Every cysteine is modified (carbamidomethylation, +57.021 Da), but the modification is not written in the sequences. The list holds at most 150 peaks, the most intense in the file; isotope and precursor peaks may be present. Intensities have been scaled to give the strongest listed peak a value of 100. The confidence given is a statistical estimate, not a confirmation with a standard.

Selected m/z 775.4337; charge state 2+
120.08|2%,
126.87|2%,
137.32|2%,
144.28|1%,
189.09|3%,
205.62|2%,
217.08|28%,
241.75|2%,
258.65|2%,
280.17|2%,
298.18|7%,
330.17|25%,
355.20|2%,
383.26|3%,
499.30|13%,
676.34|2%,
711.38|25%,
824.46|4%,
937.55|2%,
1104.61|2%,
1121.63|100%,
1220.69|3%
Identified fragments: 499.30 (y4+), 711.38 (y6+ +PD), 824.46 (y7+ +L), 937.55 (y8+ +L), 1121.63 (y10+ +PS), 1220.69 (y11+ +V), 217.08 (b2+ +SE), 330.17 (b3+ +I), 1104.61 (y10-NH3+), 189.09 (a2+), 280.17 (internal-PSL-H2O), 298.18 (internal-PSL)
Peptide candidates:
* SEIVPSLLPDLPNR | confident
PTMs: none | Formula: C69H116N18O22 | Error: +1.1 ppm | Share of listed intensity explained: 92% | Bond coverage: 7 of 13 | Order not fixed by the main ion series: S1-E2, P5-S6, P9-D10, L11-R14

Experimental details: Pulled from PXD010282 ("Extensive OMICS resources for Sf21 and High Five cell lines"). Species listed for the study: Spodoptera frugiperda and Trichoplusia ni. Conditions of this sample: strain: High Five; material: cells; extract: tryptic peptides, high pH reversed-phase prefractionated; method: MaxQuant Andromeda peak list, HCD FTMS. The proteins underwent trypsin digestion. Note that fragments of known charge are reported as if singly charged.